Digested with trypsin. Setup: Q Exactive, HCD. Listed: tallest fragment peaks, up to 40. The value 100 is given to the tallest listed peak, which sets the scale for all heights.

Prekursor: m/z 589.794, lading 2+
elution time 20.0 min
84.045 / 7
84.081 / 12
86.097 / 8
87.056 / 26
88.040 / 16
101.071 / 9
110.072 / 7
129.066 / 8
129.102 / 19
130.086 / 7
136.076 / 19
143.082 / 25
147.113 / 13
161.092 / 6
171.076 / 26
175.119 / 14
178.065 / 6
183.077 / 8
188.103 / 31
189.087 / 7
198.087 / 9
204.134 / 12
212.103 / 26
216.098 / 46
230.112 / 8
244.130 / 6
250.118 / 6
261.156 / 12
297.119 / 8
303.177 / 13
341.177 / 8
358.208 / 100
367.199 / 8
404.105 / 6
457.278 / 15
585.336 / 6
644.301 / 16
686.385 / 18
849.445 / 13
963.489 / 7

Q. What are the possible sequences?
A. {"NTNYTQVPNK": "high, 99%"}

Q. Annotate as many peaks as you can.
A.
  84.045 immonium Q-NH3
  84.081 immonium K-NH3
  87.056 a1
  101.071 immonium Q
  129.102 y1-H2O
  130.086 y1-NH3
  136.076 immonium Y
  147.113 y1
  188.103 a2
  198.087 b2-H2O
  212.103 int. PN
  216.098 b2
  230.112 int. TQ
  244.130 y2-NH3
  261.156 y2
  358.208 y3
  457.278 y4
  585.336 y5
  686.385 y6
  849.445 y7
  963.489 y8

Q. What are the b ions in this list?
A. b2.

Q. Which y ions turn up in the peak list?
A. y1, y2, y3, y4, y5, y6, y7 and y8.

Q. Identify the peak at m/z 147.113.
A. The peak at m/z 147.113 belongs to y1, i.e. the last residue (K), charge 1+.

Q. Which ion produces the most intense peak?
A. The ion y3 accounts for m/z 358.208: the last 3 residues (PNK), charge 1+.